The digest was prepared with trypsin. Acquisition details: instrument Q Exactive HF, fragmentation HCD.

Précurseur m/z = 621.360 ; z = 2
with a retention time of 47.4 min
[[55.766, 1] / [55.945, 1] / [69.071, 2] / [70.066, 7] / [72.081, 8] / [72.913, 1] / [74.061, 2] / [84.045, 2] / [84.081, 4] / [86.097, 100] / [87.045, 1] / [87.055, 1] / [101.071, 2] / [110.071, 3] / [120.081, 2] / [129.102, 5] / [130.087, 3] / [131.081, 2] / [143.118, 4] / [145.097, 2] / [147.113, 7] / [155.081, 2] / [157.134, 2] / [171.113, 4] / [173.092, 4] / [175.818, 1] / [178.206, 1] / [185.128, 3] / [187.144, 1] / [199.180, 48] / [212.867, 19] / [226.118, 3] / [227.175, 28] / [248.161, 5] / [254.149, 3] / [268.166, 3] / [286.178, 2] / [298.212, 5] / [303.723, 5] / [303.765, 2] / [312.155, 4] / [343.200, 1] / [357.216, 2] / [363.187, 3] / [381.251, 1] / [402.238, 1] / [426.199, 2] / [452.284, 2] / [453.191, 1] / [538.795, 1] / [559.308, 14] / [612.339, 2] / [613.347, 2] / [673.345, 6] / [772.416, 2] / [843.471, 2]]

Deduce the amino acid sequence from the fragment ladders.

From precursor m/z 621.360 and charge 2+, the neutral mass comes to 1240.705 Da.

The y series is read from the C-terminus and starts from water plus a proton (19.018):
y1 147.113: +128.095 = K
y2 248.161: +101.048 = T
y3 363.187: +115.026 = D
y5 559.308: +196.121 = perhaps P + V (order unknown)
y6 673.345: +114.037 = N
y7 772.416: +99.071 = V
Last y ion to MH+: 469.30 = residues not identified by this step

In the b series, reading runs from the N-terminus and begins at a proton (1.007):
b2 227.175: +226.168 = possibly L/I + L/I
b3 298.212: +71.037 = A

Given the precursor mass, the b ion at 298.212 and the y ion at 772.416 break bonds that are 172.09 apart: perhaps A + T (order unknown)

What the steps support is <gap 226.168>A<gap 172.09>VN<gap 196.121>DTK; they leave the rest open.

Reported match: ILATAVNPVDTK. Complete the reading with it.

The gap of 226.168 is IL, calculated 226.168.
The gap of 172.09 is TA, calculated 172.085.
The gap of 196.121 is PV, calculated 196.121.
Its calculated mass is 1240.703 Da, and the precursor gives 1240.705.

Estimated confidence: 0.99
Explained peaks: Imm-L/I 86.097; a2 199.180; b2 227.175; y5 559.308; Imm-V 72.081; Imm-P 70.066; y1 147.113; y6 673.345; y1-H2O 129.102; y2 248.161; b3 298.212; int(AV-CO) 143.118; int(AV) 171.113; int(PVD) 312.155; int(AT) 173.092; Imm-K-NH3 84.081; y3 363.187; y1-NH3 130.087; int(LA) 185.128; int(LAT-H2O) 268.166; y7 772.416; int(LA-CO) 157.134; int(LAT) 286.178; Imm-T 74.061; int(NPVD) 426.199; int(AT-H2O) 155.081; b5-H2O 452.284; int(AT-CO) 145.097; Imm-N 87.055; int(ATAV) 343.200; b4-H2O 381.251